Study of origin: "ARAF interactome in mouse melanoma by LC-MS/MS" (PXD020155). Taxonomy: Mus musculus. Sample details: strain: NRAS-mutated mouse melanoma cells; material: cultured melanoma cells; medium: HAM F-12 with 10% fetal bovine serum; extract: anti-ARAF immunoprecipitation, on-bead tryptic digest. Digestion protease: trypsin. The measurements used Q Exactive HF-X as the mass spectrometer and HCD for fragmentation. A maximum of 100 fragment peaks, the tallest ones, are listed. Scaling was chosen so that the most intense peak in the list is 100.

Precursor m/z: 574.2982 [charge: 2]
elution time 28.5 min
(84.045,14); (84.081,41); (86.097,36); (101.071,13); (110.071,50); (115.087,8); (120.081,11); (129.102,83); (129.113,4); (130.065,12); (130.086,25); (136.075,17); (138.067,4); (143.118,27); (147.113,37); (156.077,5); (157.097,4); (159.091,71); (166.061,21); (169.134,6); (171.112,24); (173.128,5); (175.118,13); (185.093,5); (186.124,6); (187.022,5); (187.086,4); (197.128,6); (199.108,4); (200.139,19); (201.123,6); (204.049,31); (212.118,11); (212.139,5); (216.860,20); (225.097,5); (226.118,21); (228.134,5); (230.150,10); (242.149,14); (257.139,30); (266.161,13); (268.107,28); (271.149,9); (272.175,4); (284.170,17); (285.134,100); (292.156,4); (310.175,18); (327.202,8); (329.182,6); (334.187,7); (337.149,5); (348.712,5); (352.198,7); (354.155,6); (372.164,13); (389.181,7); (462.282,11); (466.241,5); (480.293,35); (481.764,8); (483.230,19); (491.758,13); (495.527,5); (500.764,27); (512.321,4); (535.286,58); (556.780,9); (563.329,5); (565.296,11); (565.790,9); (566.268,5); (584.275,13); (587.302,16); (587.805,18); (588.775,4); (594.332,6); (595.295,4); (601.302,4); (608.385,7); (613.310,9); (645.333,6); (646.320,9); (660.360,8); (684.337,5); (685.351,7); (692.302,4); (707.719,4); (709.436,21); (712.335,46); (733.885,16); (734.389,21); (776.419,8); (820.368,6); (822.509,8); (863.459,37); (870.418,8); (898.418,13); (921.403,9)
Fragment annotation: 147.113 is y1 +K | 310.175 is y2 +Y | 535.286 is y4 +PQ | 863.459 is y7 +SIQ | 500.764 is y8(2+) +H | 285.134 is b2 +FH | 372.164 is b3 +S | 613.310 is b5 +IQ | 129.102 is y1-18 | 130.086 is y1-17 | 646.320 is y5-17 | 491.758 is y8-18(2+) | 354.155 is b3-18 | 595.295 is b5-18 | 257.139 is a2 | 565.296 is parent-18(2+) | 565.790 is parent-17(2+) | 329.182 is internal-SIQ | 389.181 is internal-PQY | 466.241 is internal-HSIQ | 84.045 is Imm-Q-17 | 84.081 is Imm-K-17 | 86.097 is Imm-L/I | 101.071 is Imm-Q | 110.071 is Imm-H | 120.081 is Imm-F | 136.075 is Imm-Y
Leading candidate: FHSIQPQYK
Assignment confidence: 99%
Modifications: none | Theoretical neutral mass: 1146.5822 Da | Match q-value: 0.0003 | From protein: Double-stranded RNA-binding protein Staufen homolog 2 (Stau2, Q8CJ67) | Position in protein: 19-27 | Precursor neutral mass: 1146.582 Da
Likely interfering peptide: RNPDTQWITKPVHK, 3+, precursor 573.98. Ions: 271.149 is b2 | 284.170 is y2 | 480.293 is y4 | 483.230 is b4 | 584.275 is b5 | 608.385 is y5 | 709.436 is y6 | 712.335 is b6 | 898.418 is b7